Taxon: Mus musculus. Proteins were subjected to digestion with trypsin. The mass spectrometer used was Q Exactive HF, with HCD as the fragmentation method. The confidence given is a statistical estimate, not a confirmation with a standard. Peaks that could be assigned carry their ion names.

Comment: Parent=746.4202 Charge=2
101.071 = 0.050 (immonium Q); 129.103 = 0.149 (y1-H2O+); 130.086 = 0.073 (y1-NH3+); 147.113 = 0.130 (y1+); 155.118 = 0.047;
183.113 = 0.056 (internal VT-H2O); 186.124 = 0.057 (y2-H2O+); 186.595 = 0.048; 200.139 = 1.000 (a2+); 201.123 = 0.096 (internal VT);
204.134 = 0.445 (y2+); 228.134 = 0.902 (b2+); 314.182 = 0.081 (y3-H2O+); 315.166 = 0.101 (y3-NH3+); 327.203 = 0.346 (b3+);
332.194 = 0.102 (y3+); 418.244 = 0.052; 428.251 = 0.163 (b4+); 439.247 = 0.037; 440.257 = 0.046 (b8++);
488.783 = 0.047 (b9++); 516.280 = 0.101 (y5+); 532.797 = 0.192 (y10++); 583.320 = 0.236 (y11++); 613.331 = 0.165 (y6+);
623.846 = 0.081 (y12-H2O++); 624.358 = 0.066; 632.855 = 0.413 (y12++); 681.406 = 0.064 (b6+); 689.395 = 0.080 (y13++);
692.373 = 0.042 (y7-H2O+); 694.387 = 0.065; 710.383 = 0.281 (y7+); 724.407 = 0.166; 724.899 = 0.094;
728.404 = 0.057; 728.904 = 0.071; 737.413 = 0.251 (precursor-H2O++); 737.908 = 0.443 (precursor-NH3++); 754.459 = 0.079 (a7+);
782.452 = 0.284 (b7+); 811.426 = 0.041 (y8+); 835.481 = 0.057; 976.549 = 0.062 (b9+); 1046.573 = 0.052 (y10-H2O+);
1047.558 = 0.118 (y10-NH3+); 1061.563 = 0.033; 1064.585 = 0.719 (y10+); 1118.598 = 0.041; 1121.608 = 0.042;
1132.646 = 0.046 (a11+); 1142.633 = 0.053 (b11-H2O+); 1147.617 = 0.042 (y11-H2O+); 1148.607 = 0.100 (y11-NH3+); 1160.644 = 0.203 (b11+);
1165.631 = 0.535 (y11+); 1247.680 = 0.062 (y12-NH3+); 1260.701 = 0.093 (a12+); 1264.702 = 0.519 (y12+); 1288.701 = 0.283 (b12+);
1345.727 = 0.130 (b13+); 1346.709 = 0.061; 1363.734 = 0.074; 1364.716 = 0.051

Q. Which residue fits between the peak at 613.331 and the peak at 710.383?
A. The residue mass of proline (P) is 97.053, which matches the gap of 97.052.

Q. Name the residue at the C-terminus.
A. It is lysine (K).

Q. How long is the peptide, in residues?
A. Length: 14 residues.

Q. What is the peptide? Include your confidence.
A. NIVTPRTPPPSQGK
Estimated confidence: secure, 99%
Competing matches: none close

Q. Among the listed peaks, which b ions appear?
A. b2, b3, b4, b6, b7, b8, b9, b11, b12 and b13.

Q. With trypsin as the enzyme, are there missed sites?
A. 1 found, after R6.

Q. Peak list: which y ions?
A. y1, y2, y3, y5, y6, y7, y8, y10, y11, y12 and y13.